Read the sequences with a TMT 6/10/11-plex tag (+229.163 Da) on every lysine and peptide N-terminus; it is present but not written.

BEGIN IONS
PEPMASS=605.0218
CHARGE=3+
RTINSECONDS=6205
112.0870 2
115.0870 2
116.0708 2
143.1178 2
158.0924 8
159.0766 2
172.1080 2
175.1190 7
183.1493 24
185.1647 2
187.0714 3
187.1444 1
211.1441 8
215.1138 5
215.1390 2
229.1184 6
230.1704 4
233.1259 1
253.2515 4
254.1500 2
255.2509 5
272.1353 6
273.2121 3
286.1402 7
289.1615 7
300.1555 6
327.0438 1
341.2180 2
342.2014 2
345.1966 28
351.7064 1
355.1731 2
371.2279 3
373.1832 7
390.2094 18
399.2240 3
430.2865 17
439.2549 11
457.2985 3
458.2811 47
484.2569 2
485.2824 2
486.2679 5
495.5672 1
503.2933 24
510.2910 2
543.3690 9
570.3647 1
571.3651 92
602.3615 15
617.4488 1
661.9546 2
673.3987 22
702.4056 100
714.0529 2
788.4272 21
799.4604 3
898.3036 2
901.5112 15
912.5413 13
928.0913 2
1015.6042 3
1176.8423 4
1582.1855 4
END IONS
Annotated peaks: 175.1190: y1 +R, 289.1615: y3 +GG, 390.2094: y4 +T, 503.2933: y5 +L, 602.3615: y6 +V, 673.3987: y7 +A, 788.4272: y8 +D, 901.5112: y9 +I, 345.1966: b1 +D, 458.2811: b2 +I, 571.3651: b3 +L, 702.4056: b4 +M, 799.4604: b5 +P, 912.5413: b6 +I, 158.0924: y1-NH3, 215.1138: y2-NH3, 272.1353: y3-NH3, 373.1832: y4-NH3, 485.2824: y5-H2O, 486.2679: y5-NH3, 430.2865: a2, 543.3690: a3, 159.0766: internal TG, 183.1493: internal PI-CO, 187.0714: internal DA, 187.1444: internal LT-CO, 211.1441: internal PI, 215.1390: internal LT, 229.1184: internal ID, 286.1402: internal DAV, 300.1555: internal IDA, 342.2014: internal IID, 371.2279: internal VLTG, 399.2240: internal IDAV, 439.2549: internal PIID, 510.2910: internal PIIDA, 112.0870: Imm-R-NH3, 230.1704: cleaved tag
Rank 1: DILMPIIDAVLTGGR
Assignment confidence: 99%
Molecular formula: C78[13C]4H142N19[15N]O23S
Share of listed intensity explained: 91%
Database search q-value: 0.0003
Protein's organism: Pisum sativum

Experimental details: The biological material was derived from Lathyrus oleraceus subsp. oleraceus. Experimental condition: material: seed protein isolate. The proteins were cleaved with trypsin. Mass spectrometer used: Q Exactive.